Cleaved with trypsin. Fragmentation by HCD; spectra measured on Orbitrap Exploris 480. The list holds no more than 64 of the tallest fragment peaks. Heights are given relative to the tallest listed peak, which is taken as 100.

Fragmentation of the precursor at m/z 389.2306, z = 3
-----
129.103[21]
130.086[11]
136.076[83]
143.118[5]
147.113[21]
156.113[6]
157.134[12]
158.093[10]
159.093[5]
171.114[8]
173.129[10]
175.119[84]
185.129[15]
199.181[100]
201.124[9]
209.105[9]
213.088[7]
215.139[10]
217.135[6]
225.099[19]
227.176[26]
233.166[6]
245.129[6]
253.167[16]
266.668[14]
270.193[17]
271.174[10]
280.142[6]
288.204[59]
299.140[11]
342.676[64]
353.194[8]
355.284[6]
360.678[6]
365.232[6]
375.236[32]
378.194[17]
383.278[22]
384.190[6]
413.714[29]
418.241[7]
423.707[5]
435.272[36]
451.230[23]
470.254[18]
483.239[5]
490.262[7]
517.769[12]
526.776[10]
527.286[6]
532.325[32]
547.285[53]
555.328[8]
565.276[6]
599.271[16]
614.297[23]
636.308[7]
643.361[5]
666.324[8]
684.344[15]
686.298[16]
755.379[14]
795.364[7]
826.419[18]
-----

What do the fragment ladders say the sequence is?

Neutral mass 1164.670 Da (precursor m/z 389.2306, 3+).

Stepping through the y ions from the C-terminus, beginning from water plus a proton (19.018):
y1 175.119: +156.101 = R
y2 288.204: +113.085 = L/I
y3 375.236: +87.032 = S
y4 490.262: +115.026 = a gap consistent with D
y5 547.285: +57.023 = G
y6 684.344: +137.059 = H
y7 755.379: +71.035 = A
y8 826.419: +71.040 = A
From the end of the y ladder to the whole peptide (MH+): 339.26 = an open gap

Together the steps give <339.26>AAHG<115.026>SLR, with each open stretch written as its mass. I and L are not distinguished.

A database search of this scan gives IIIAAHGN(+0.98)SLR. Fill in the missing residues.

III accounts for the 339.26 gap (calc. 339.252).
N(+0.98) accounts for the 115.026 gap (calc. 115.027).
Total: 1164.662 Da calculated, 1164.670 Da from the precursor.

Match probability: 90%
Annotation: 175.119: y1 +R; 288.204: y2 +L; 375.236: y3 +S; 490.262: y4 +N(+0.98); 547.285: y5 +G; 684.344: y6 +H; 342.676: y6++; 755.379: y7 +A; 378.194: y7++; 826.419: y8 +A; 413.714: y8++; 470.254: y9++ +I; 227.176: b2 +II; 158.093: y1-NH3; 270.193: y2-H2O; 271.174: y2-NH3; 199.181: a2; 157.134: internal IA-CO; 173.129: internal SL-CO; 185.129: internal IA; 201.124: internal SL; 209.105: internal AH; 280.142: internal AAH